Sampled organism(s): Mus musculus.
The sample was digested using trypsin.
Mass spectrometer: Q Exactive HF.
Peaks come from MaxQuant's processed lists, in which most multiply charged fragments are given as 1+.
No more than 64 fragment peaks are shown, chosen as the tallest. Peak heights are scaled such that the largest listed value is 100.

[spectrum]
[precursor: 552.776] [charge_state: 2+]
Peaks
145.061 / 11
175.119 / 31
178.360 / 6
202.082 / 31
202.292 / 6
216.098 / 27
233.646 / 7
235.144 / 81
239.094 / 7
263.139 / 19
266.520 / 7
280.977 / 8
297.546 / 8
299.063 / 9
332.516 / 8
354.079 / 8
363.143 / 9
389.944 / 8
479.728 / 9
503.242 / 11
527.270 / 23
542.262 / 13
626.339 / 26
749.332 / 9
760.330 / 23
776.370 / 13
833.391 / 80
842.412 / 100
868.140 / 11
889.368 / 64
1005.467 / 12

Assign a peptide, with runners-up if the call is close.
  VYTDVNTHR - near certain, 99%

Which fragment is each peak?
842.412 y7
235.144 a2
175.119 y1
216.098 int NT
626.339 y5
527.270 y4
263.139 b2
1005.467 y8
503.242 y8^2

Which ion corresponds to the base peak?
The peak at m/z 842.412 is assigned to y7, which represents the last 7 residues (TDVNTHR), charge 1+.

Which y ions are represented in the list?
y1, y4, y5, y7 and y8.